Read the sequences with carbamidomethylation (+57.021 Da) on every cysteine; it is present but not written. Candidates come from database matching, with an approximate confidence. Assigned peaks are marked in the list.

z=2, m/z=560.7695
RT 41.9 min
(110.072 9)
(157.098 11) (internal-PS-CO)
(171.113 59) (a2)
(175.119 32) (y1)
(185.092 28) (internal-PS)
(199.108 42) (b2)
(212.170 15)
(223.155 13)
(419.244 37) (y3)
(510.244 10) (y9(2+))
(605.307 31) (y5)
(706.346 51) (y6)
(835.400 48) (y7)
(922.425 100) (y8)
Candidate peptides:
* TPSETADLMR [99%]
Formula: C45H77N13O18S
Monoisotopic mass: 1119.5230 Da
Matched intensity: 92%
Cleavages seen: 7 of 9

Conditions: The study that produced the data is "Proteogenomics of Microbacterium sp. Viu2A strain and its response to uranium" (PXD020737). The sample derives from Microbacterium sp. Sample details: strain: Viu2A. For digestion, trypsin was used. The instrument used was Q Exactive HF.